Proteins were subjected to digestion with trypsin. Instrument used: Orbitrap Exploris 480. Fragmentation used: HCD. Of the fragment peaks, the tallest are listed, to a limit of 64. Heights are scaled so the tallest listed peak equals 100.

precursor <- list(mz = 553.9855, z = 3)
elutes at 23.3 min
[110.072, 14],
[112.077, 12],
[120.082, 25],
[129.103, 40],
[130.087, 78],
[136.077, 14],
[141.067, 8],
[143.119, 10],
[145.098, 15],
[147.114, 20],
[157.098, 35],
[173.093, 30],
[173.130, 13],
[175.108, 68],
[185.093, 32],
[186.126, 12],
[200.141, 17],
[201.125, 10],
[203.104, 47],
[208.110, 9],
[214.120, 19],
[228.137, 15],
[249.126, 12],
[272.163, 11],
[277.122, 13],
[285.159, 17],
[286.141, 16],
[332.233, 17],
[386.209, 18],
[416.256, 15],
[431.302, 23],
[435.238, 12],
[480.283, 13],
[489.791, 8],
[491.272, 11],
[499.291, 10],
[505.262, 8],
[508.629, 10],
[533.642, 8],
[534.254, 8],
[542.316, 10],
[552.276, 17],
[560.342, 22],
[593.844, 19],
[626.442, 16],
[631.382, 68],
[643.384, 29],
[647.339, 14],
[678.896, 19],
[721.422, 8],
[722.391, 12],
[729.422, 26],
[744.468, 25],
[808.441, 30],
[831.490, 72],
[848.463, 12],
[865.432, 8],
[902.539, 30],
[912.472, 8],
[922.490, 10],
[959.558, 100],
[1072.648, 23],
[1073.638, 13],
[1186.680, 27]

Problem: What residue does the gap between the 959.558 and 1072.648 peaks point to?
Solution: Taking the difference yields 113.090, in agreement with leucine or isoleucine (L/I), residue mass 113.084.

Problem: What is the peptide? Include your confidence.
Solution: TTTAVNLGASLAEVGKK (99%)

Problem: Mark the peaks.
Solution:
* 147.114 = y1
* 332.233 = y3
* 431.302 = y4
* 560.342 = y5
* 631.382 = y6
* 744.468 = y7
* 831.490 = y8
* 416.256 = y8^2+
* 902.539 = y9
* 959.558 = y10
* 480.283 = y10^2+
* 1072.648 = y11
* 1186.680 = y12
* 593.844 = y12^2+
* 643.384 = y13^2+
* 678.896 = y14^2+
* 729.422 = y15^2+
* 203.104 = b2
* 129.103 = y1-H2O
* 130.087 = y1-NH3
* 272.163 = y5-NH3^2+
* 185.093 = b2-H2O
* 286.141 = b3-H2O
* 175.108 = a2
* 145.098 = internal TA-CO
* 157.098 = internal VG
* 173.093 = internal TA
* 173.130 = internal SL-CO
* 186.126 = internal GK
* 200.141 = internal NL-CO
* 201.125 = internal SL
* 214.120 = internal VN
* 228.137 = internal NL
* 285.159 = internal AVN
* 386.209 = internal TAVN

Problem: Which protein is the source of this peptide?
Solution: Sporulation initiation inhibitor protein Soj (DEACI_0443, A0A8S0WL41), residues 17 to 33.

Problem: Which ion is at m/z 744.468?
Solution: The peak at m/z 744.468 is the ion y7, which here means the last 7 residues (LAEVGKK), charge 1+.

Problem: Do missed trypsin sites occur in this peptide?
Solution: 1 left uncut: after K16.

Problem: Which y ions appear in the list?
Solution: y1, y3, y4, y5, y6, y7, y8, y9, y10, y11, y12, y13, y14 and y15.